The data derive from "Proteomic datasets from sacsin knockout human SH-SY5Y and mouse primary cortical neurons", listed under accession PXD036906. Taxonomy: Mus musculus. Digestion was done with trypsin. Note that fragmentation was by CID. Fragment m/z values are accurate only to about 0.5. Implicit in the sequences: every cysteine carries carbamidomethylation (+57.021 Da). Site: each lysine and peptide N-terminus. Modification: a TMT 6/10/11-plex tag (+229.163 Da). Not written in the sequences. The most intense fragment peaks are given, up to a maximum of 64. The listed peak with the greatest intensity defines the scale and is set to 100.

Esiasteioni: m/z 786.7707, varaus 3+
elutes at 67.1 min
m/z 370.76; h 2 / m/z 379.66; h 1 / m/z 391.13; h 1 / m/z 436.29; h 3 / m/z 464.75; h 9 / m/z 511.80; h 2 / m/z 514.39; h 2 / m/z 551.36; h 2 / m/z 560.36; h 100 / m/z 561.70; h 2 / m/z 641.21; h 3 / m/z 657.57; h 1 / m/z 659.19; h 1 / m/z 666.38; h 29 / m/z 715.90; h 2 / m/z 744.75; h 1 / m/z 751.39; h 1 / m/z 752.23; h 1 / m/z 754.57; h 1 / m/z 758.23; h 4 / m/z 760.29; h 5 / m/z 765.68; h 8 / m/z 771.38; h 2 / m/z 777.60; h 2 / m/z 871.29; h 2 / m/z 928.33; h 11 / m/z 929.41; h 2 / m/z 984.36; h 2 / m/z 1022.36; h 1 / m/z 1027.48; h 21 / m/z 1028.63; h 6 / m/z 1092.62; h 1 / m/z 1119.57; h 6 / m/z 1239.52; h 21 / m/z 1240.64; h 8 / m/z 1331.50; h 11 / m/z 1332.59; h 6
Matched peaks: 1119.57 -> y10 | 560.36 -> y10 2+ | 1331.50 -> y12 +PD | 666.38 -> y12 2+ | 758.23 -> b5 | 871.29 -> b6 +L | 436.29 -> b6 2+ | 928.33 -> b7 +G | 464.75 -> b7 2+ | 1027.48 -> b8 +V | 514.39 -> b8 2+ | 1239.52 -> b10 +PD | 929.41 -> b7 13C | 1028.63 -> b8 13C | 1240.64 -> b10 13C | 1332.59 -> y12 13C
Best candidate: TQVTVLGVPDPPGNLHLSER
Confidence: high, 99%
Modified residues: only the fixed ones | Formula: C101[13C]4H173N28[15N]O32 | Matched intensity: 85% | Bonds covered: 5 of 19 | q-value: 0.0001 | Protein's organism: Mus musculus | Precursor neutral mass: 2357.290 Da